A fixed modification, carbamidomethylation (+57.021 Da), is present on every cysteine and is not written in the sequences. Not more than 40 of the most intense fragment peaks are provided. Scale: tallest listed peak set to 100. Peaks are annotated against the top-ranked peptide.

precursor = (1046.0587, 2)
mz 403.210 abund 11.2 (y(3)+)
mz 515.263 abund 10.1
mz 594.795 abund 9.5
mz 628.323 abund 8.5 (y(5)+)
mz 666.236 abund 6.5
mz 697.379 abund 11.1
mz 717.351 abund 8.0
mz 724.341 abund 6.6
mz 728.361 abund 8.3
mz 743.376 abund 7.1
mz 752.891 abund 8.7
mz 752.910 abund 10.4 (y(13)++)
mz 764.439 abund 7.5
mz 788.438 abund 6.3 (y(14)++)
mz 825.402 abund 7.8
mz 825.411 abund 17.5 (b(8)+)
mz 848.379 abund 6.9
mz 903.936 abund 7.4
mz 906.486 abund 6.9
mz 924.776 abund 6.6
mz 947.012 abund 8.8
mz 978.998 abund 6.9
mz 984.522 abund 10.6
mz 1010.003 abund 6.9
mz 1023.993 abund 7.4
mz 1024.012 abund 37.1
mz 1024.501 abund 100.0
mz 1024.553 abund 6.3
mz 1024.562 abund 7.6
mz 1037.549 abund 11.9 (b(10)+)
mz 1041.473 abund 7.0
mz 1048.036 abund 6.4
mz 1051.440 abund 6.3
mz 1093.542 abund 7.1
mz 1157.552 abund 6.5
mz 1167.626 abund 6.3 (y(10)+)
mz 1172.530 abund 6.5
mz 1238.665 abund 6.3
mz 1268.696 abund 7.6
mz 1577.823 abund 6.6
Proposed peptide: TVTDVAHTVIAQINPQMPR (strong, 90%)
Mass error: +4.1 ppm
Explained intensity: 16%
Cleavages seen: 7 of 18
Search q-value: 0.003
Taxon: Candidatus Lokiarchaeum
Precursor neutral mass: 2090.103 Da
Order not fixed by the main ion series: T1-V5, H7-T8, A11-N14, P15-Q16, M17-R19

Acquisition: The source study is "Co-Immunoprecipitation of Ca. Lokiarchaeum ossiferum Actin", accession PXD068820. The material is from Candidatus Lokiarchaeum ossiferum. The study asks which proteins interact with the archaeal actin homologue (Lokiactin) in the Asgard archaeon Candidatus Lokiarchaeum ossiferum, as part of work on actin-dependent protrusion dynamics and crawling motility. Formaldehyde-crosslinked enrichment cultures were lysed, and Lokiactin complexes were immunoprecipitated with an anti-Lokiactin antibody, with IgG beads as the negative control, in replicate pull-downs. Digestion protease: trypsin. Instrument = timsTOF HT.